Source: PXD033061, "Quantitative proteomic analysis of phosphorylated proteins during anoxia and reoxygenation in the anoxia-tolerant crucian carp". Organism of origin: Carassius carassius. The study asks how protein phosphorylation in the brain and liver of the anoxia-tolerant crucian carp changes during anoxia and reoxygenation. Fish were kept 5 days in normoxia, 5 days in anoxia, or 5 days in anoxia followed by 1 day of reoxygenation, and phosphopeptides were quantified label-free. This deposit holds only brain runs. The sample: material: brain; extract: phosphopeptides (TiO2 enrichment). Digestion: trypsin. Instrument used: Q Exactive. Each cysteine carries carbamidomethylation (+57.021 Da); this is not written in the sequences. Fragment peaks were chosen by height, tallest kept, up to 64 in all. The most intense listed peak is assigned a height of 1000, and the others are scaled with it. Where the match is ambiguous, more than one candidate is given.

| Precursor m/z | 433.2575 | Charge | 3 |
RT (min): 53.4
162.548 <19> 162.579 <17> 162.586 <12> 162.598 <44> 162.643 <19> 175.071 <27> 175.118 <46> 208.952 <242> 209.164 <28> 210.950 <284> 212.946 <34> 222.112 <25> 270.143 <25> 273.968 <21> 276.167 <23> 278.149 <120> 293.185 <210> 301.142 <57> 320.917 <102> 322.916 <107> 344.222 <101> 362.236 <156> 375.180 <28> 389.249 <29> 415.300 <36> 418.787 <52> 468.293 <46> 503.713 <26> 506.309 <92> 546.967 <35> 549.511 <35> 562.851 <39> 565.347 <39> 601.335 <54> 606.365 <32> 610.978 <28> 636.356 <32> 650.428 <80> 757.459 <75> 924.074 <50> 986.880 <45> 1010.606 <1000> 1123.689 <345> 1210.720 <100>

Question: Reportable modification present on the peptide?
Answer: None to report.

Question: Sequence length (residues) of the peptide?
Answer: 12 residues.

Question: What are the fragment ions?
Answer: 175.118 is y1, 276.167 is y2, 389.249 is y3, 757.459 is y7, 1010.606 is y9, 1123.689 is y10, 1210.720 is y11, 175.071 is b2, 270.143 is b3-H2O

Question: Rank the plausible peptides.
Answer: SSLPRPASILTR
Confidence in the match: 0.99

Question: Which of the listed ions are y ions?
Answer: y1, y2, y3, y7, y9, y10 and y11.

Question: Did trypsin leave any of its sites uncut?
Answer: None present.

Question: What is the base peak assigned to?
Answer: Assignment for m/z 1010.606: y9, i.e. the last 9 residues (PRPASILTR), charge 1+.